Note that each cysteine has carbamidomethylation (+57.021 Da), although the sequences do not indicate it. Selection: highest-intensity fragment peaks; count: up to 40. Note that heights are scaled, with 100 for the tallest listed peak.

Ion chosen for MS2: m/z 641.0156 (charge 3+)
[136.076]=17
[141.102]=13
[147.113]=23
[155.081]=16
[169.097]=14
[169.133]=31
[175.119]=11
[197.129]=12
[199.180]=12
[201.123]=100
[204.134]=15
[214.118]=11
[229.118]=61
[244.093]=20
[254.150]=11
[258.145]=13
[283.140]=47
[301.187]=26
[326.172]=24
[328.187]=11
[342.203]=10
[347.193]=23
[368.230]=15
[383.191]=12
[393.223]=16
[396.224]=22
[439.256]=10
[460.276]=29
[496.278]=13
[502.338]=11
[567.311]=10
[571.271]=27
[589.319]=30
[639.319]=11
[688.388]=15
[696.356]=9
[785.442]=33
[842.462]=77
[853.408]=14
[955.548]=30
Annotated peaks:
147.113	y1
347.193	y3
460.276	y4
589.319	y5
688.388	y6
785.442	y7
393.223	y7++
842.462	y8
955.548	y9
229.118	b2
328.187	b3
571.271	b5
853.408	b8
258.145	y2-H2O
201.123	a2
141.102	int PA-CO
155.081	int GP
169.097	int PA
169.133	int PV-CO
197.129	int PV
214.118	int VN
244.093	int NE
254.150	int GPV
283.140	int PAN
326.172	int PVE
342.203	int VEL
383.191	int GPVE
396.224	int PANI
439.256	int PVEL
Ranked matches:
1. DLVNEPANILGPVELAEK (high)
PTMs: none | Elemental formula: C85H141N21O29 | Explained intensity: 83% | Bond coverage: 12 of 17 | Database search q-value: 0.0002 | Residues whose order the peaks leave open: D1-L2, N4-E5, P6-N8, A16-E17

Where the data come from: Source organism: Hyphomicrobium sp. MC8b. The sample: strain: MC8b; material: cells; medium: mineral minimal medium; time: exponential phase; genome: PRJEB40967. The protease used was trypsin. The experiment used Q Exactive HF as its mass spectrometer.